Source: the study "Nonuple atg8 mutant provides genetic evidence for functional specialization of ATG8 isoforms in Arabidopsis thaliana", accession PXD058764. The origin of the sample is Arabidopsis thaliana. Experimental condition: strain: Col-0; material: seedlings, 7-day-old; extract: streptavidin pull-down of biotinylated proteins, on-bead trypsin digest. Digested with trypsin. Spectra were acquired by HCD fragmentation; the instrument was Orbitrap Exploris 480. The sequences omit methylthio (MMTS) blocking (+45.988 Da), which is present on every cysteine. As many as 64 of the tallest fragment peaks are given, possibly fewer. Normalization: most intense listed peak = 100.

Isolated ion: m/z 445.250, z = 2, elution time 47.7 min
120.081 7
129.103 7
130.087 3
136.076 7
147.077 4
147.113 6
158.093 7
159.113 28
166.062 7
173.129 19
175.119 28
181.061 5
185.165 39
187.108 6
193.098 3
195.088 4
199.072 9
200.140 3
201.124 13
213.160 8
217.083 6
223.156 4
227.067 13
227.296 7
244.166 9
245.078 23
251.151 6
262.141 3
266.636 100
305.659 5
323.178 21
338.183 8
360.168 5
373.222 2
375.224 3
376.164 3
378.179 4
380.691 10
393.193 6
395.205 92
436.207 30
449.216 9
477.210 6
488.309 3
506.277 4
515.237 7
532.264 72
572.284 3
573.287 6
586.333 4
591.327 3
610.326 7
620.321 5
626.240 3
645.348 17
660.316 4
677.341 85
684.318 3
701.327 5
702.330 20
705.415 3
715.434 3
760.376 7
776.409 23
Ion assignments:
ion	m/z
y1-NH3+	158.093
y1+	175.119
a2+	185.165
b2+	213.160
y3-NH3+	376.164
y3+	393.193
y4+	506.277
y5+	620.321
y6-NH3+	660.316
y6+	677.341
y7+	776.409
Match: IVGNISMR [secure]
Bond coverage: 6 of 7 | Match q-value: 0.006 | Measured neutral mass: 888.485 Da | Order not fixed by the main ion series: S6-M7